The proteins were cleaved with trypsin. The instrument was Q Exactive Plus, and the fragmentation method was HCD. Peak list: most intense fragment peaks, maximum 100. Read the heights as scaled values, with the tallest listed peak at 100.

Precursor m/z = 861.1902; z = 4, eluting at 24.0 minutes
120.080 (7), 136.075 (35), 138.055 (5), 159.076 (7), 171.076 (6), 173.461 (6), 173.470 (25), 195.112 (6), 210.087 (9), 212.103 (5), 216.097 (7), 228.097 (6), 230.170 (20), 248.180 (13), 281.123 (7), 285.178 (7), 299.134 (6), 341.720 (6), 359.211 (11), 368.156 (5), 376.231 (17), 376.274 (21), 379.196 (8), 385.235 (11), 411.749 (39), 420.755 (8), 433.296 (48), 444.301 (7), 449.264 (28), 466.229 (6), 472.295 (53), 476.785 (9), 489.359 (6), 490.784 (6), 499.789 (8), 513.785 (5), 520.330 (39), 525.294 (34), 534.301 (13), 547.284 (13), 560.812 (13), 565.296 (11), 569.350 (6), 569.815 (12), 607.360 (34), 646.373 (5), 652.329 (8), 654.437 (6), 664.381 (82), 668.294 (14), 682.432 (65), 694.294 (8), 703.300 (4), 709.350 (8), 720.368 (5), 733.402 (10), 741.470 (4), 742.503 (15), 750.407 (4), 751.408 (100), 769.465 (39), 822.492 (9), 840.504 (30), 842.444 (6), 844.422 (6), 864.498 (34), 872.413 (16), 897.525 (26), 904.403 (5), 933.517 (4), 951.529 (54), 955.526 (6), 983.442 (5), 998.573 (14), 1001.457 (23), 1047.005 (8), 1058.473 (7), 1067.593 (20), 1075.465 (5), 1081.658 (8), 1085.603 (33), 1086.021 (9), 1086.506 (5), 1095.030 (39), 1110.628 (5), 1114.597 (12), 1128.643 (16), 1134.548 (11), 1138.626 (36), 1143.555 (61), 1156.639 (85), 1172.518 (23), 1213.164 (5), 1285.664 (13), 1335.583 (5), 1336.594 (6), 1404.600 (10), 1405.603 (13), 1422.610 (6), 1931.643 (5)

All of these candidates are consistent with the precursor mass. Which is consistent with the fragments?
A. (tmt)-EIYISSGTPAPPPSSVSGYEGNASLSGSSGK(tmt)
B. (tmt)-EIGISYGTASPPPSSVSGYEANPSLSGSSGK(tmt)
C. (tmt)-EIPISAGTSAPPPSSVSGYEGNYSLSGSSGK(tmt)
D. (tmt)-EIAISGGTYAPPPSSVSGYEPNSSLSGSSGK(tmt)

C

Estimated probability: 0.99
Labelled peaks: 751.408 (y6) | 1156.639 (b10) | 664.381 (y5) | 682.432 (b4) | 1143.555 (y21++) | 951.529 (y8) | 472.295 (b2) | 433.296 (y2) | 769.465 (b5) | 1095.030 (y20++) | 520.330 (y3) | 1138.626 (b10-H2O) | 136.075 (Imm-Y) | 864.498 (y7) | 607.360 (y4) | 1085.603 (b9) | 840.504 (b6) | 897.525 (b7) | 376.274 (y1) | 1067.593 (b9-H2O) | 230.170 (cleaved tag) | 1128.643 (a10) | 998.573 (b8) | 1285.664 (y11) | 1114.597 (y9) | 1134.548 (y21-H2O++) | 565.296 (PPPSSV internal) | 359.211 (b1) | 733.402 (y6-H2O) | 1086.021 (y20-H2O++) | 822.492 (b6-H2O) | 379.196 (PPPS internal) | 159.076 (SA internal) | 216.097 (SAG internal) | 444.301 (a2) | 654.437 (a4) | 195.112 (PP internal) | 466.229 (PPPSS internal) | 569.350 (b3) | 1086.506 (y20-NH3++) | 646.373 (y5-H2O) | 741.470 (a5) | 933.517 (y8-H2O)